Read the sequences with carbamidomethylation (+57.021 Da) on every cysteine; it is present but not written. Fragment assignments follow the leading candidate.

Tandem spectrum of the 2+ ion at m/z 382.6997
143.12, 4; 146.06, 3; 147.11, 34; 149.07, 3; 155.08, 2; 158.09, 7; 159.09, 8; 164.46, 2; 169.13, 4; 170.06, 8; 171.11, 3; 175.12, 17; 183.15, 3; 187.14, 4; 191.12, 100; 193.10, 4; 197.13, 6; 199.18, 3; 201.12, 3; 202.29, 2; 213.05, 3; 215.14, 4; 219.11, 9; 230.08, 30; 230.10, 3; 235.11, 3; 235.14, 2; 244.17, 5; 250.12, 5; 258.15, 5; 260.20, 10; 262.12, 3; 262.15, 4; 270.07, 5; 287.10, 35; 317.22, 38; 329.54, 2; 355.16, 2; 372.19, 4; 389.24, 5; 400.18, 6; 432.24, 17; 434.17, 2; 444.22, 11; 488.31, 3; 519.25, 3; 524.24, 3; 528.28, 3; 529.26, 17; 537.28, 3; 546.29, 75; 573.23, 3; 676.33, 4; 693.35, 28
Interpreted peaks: y1 +K 147.11, y2 +L 260.20, y3 +G 317.22, y4 +D 432.24, y5 +N 546.29, y6 +F 693.35, b2 +AF 219.11, y5-H2O 528.28, y5-NH3 529.26, y6-NH3 676.33, a2 191.12, int. GL-CO 143.12, int. GL 171.11, int. ND 230.08, int. FN 262.12, int. NDG 287.10, int. NDGL 400.18
Proposed sequence: AFNDGLK
Conf.: 0.99
Modified residues: none | Formula: C34H53N9O11 | Calculated mass: 763.3865 Da | Error: -2.1 ppm | Matched intensity: 72% | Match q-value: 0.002 | Observed mass: 763.385 Da | Peptide ends: one end was not made by the enzyme | Stretches of unproven order: none

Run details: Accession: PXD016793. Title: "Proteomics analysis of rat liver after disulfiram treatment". Sample source (organism): Rattus norvegicus. Sample conditions: strain: Sprague-Dawley; material: liver; treatment: none (standard diet alone); dose: 0 mg/kg body weight; medium: standard diet; time: 12 weeks. Protease for the digest: trypsin. Which instrument and fragmentation? Q Exactive and HCD.